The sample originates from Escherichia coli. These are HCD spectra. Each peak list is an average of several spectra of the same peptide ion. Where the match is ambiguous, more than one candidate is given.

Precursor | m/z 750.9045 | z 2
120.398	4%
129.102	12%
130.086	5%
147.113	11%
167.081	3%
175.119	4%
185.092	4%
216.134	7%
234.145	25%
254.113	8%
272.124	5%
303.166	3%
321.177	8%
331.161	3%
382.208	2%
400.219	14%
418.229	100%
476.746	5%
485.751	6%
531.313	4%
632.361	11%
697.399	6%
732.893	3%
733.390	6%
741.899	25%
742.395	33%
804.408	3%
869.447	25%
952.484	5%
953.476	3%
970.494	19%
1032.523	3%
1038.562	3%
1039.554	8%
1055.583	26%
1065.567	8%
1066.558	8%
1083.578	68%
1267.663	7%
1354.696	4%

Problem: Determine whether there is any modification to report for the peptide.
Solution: No, none to report.

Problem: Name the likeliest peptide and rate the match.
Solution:
* QAIRVEGDTLPSSK, 0.99

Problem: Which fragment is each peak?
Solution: 129.102 (y1-H2O+), 130.086 (y1-NH3+), 147.113 (y1+), 167.081 (PS-H2O internal), 185.092 (PS internal), 216.134 (y2-H2O+), 234.145 (y2+), 254.113 (PSS-H2O internal), 272.124 (PSS internal), 303.166 (y3-H2O+), 321.177 (y3+), 400.219 (y4-H2O+), 418.229 (y4+), 476.746 (b9-H2O++), 485.751 (b9++), 531.313 (y5+), 632.361 (y6+), 697.399 (b6+), 741.899 (prec-H2O++), 742.395 (prec-NH3++), 804.408 (y8+), 869.447 (b8+), 952.484 (b9-H2O+), 953.476 (b9-NH3+), 970.494 (b9+), 1032.523 (y10+), 1055.583 (a10+), 1065.567 (b10-H2O+), 1066.558 (b10-NH3+), 1083.578 (b10+), 1267.663 (b12+), 1354.696 (b13+)

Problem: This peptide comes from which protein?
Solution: Histidine biosynthesis bifunctional protein HisB (hisB, P06987), residues 339 to 352.

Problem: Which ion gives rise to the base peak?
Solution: m/z 418.229 is assigned as y4+, that is, the last 4 residues (PSSK), charge 1+.